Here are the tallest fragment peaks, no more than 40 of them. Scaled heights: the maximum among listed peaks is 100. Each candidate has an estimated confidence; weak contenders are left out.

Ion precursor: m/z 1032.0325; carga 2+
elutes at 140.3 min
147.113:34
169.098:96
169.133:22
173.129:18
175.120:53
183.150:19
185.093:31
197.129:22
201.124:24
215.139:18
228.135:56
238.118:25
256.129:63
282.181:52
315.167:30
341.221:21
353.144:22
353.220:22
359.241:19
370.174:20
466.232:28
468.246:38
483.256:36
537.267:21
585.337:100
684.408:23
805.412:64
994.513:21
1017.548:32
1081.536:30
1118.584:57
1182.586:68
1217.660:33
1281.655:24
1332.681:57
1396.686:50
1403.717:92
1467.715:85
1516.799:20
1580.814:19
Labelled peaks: {"y(1) +R": 175.120, "y(3) +AL": 359.241, "y(5) +PE": 585.337, "y(6) +V": 684.408, "y(8) +YM[+15.9949]": 994.513, "y(9) +S": 1081.536, "y(10) +T": 1182.586, "y(11) +V": 1281.655, "y(12) +D": 1396.686, "y(13) +A": 1467.715, "y(14) +I": 1580.814, "b(2) +IN": 228.135, "b(3) +S": 315.167, "b(5) +PA": 483.256, "y(10)-CH4SO": 1118.584, "y(11)-CH4SO": 1217.660, "y(12)-CH4SO": 1332.681, "y(13)-CH4SO": 1403.717, "y(14)-CH4SO": 1516.799, "b(5)-NH3": 466.232, "internal PA": 169.098, "internal VP-CO": 169.133, "internal VT-CO": 173.129, "internal SP": 185.093, "internal VP": 197.129, "internal VT": 201.124, "internal SPA-H2O": 238.118, "internal SPA": 256.129, "internal PAI": 282.181, "internal PAIA": 353.220, "internal NSPA": 370.174, "internal PAIAD": 468.246}
Plausible peptides:
1. INSPAIADVTSYM[+15.9949]VPEALR (confidence 99%)
Intensity explained: 85%; Cleavages seen: 13 of 18; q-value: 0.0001; Protein: RNA helicase (C24H12.4, O17157); Taxon: Caenorhabditis elegans

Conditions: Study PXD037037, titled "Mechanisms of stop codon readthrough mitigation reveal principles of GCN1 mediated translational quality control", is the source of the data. Species listed for the study: Caenorhabditis elegans and Homo sapiens. The peptides come from proteins digested with trypsin. Instrument and fragmentation method: Q Exactive HF, HCD.